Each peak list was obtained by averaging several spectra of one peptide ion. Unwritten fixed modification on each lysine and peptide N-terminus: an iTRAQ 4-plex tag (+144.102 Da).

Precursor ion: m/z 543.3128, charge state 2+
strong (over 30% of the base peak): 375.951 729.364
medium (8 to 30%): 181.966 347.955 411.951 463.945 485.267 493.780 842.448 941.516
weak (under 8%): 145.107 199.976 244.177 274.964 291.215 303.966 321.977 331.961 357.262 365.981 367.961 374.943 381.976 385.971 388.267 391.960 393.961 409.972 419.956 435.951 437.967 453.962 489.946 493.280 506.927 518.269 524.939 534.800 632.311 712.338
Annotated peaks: 518.269: y4 | 632.311: y5 | 729.364: y6 | 842.448: y7 | 244.177: b1 | 357.262: b2 | 712.338: y6-NH3 | 534.800: prec-NH3^2 | 145.107: cleaved tag
Top candidate: VIPNQQSR
Estimated probability: 99%
Molecular formula: C43[13C]3H80N15[15N]O14 | Calculated mass: 1084.6111 Da | Bond coverage: 4 of 7 | Stretches of unproven order: Q5-R8

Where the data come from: Sample origin: Plasmodium falciparum. The technique used to fragment the peptides was HCD.